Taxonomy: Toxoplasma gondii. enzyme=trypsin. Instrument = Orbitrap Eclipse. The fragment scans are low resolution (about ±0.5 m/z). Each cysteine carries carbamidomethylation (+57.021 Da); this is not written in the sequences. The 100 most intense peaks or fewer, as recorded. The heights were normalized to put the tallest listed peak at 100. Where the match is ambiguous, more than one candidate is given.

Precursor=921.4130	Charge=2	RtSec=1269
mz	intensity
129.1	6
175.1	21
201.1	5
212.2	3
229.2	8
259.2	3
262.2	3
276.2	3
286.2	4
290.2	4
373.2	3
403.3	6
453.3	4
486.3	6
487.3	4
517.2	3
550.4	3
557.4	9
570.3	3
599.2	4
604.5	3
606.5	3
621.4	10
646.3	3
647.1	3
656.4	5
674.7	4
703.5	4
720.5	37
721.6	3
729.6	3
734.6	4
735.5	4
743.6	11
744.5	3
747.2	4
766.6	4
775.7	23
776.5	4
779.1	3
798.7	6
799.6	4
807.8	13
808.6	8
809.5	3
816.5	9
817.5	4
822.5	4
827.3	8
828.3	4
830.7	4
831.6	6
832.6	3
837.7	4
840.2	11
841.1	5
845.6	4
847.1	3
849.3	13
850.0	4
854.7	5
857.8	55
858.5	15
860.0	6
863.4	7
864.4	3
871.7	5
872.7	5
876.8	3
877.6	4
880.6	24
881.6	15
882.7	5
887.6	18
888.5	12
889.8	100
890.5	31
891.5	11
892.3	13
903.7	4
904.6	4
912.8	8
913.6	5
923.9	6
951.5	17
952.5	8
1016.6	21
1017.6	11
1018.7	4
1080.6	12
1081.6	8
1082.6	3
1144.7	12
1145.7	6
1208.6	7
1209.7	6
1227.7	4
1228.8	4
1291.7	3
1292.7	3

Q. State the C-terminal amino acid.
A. R = arginine.

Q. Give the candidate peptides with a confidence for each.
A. VEGSNM[+15.9949]KEACVAM[+15.9949]LDR
How sure: 99%

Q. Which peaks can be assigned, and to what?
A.
y(1) +R: 175.1
y(2) +D: 290.2
y(3) +L: 403.3
y(4) +M[+15.9949]: 550.4
y(5) +A: 621.4
y(6) +V: 720.5
y(7) +C: 880.6
y(8) +A: 951.5
y(9) +E: 1080.6
y(10) +K: 1208.6
y(14)++: 807.8
b(2) +VE: 229.2
b(3) +G: 286.2
a(2): 201.1
y(6) 13C: 721.6
y(7) 13C: 881.6
y(8) 13C: 952.5
y(9) 13C: 1081.6
y(10) 13C: 1209.7

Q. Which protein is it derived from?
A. Myosin H (TGME49_243250, A0A125YQD4), residues 715 to 730.

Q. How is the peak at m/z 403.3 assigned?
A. For m/z 403.3, the assignment is y(3): the last 3 residues (LDR), charge 1+.

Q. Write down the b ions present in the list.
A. b2 and b3.